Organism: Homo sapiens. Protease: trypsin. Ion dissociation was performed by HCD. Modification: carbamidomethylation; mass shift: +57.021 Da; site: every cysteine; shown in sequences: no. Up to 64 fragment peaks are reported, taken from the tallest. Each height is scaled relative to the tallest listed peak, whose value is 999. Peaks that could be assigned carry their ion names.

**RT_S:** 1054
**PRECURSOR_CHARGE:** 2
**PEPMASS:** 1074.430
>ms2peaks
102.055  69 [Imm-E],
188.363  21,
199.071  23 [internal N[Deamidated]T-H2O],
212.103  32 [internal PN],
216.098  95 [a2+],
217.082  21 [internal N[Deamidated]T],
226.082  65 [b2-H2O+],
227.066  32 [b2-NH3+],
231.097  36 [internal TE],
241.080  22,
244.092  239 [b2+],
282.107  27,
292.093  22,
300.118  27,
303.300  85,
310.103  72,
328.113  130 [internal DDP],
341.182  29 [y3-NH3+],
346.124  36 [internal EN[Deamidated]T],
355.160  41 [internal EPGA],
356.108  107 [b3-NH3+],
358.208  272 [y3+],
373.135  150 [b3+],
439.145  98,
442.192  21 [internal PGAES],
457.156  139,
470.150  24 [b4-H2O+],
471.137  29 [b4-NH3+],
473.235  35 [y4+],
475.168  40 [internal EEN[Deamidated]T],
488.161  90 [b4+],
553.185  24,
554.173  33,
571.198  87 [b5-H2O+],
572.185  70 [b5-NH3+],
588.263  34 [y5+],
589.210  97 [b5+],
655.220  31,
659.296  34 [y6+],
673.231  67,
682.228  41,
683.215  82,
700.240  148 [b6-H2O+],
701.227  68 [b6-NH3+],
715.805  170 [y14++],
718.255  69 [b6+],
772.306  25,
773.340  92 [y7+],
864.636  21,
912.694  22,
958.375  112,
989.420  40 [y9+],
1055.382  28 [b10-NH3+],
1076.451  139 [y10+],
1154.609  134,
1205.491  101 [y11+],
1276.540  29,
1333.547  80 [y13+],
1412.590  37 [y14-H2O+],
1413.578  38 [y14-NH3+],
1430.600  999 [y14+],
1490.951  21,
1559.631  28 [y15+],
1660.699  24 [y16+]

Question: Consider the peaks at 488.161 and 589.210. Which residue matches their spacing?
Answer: The gap amounts to 101.049; the matching residue is threonine (T) at residue mass 101.048.

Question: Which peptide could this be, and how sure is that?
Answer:
1. NEEN[Deamidated]TEPGAESSENADDPNK (almost certain)